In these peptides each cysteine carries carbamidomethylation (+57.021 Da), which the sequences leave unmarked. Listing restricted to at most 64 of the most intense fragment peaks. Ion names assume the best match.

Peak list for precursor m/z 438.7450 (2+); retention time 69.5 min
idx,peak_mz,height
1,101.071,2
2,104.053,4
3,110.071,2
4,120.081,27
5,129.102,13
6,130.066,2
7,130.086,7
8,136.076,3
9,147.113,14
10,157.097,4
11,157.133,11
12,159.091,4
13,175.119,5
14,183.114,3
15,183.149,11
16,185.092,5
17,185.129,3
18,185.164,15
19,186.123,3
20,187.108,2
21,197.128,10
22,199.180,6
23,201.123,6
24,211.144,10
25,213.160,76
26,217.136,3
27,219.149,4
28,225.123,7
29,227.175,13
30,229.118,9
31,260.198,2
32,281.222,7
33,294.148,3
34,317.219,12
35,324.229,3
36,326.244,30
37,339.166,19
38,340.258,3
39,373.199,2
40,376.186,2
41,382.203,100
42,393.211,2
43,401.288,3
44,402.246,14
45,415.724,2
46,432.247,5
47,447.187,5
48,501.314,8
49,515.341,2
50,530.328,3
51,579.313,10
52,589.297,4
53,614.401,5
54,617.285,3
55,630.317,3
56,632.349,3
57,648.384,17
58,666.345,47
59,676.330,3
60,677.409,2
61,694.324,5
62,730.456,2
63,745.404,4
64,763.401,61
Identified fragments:
| m/z | ion |
|---|---|
| 147.113 | y1+ +K |
| 260.198 | y2+ +L |
| 317.219 | y3+ +G |
| 432.247 | y4+ +D |
| 579.313 | y5+ +F |
| 666.345 | y6+ +S |
| 763.401 | y7+ +P |
| 382.203 | y7++ |
| 211.144 | b2+ +LP |
| 129.102 | y1-H2O+ |
| 130.086 | y1-NH3+ |
| 373.199 | y7-H2O++ |
| 183.149 | a2+ |
| 157.097 | PS-CO internal |
| 185.092 | PS internal |
| 447.187 | PSFD internal |
| 120.081 | immonium F |
Candidate sequences:
1) LPSFDGLK - confident
Monoisotopic mass: 875.4753 Da | Intensity explained: 49% | Bond coverage: 7 of 7 | Observed mass: 875.475 Da | Order not shown by the fragments: none

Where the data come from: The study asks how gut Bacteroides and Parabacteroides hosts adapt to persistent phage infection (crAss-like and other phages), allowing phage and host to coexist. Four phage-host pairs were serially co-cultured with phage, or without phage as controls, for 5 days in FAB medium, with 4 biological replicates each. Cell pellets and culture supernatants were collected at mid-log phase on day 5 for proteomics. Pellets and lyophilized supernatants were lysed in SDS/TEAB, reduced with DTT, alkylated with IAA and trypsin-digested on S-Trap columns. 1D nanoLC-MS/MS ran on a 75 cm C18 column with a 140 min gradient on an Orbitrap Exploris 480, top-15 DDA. The sample was digested using trypsin. Spectra were acquired by HCD fragmentation; the instrument was Orbitrap Exploris 480.